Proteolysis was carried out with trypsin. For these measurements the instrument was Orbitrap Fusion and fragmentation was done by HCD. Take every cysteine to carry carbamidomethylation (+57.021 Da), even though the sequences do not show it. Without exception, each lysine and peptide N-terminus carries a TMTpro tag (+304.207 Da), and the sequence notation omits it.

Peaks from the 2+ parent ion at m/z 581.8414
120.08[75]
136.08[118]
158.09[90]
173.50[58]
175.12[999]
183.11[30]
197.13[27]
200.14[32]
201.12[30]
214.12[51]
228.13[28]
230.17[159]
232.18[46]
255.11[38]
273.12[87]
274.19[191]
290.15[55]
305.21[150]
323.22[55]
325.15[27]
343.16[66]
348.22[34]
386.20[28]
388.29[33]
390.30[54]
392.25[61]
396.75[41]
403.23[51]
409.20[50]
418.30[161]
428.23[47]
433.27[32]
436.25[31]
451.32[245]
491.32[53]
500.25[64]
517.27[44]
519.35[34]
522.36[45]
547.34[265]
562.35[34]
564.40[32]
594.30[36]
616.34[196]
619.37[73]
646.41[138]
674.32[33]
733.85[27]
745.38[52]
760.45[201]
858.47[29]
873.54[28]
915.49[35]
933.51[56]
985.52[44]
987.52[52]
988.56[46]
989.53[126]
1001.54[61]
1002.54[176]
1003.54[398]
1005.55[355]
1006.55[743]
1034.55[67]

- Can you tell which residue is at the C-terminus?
  Arginine (R).

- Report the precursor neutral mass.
  1161.668 Da, obtained as 2 × (m/z − 1.00728).

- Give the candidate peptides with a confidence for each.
  LEVNIDR
P(correct): 99%
Also possible: none close

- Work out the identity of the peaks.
  158.09 (y1-NH3+); 175.12 (y1+); 273.12 (y2-NH3+); 290.15 (y2+); 305.21 (intact tag); 325.15 (int EVN-H2O); 343.16 (int EVN); 386.20 (y3-NH3+); 390.30 (a1+); 403.23 (y3+); 418.30 (b1+); 500.25 (y4-NH3+); 517.27 (y4+); 519.35 (a2+); 547.34 (b2+); 616.34 (y5+); 646.41 (b3+); 745.38 (y6+); 760.45 (b4+); 873.54 (b5+); 988.56 (b6+)

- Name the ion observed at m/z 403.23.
  You are looking at y3+ at m/z 403.23, which corresponds to the last 3 residues (IDR), charge 1+.

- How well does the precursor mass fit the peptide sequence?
  With a calculated m/z of 581.8412, the error comes to +0.4 ppm.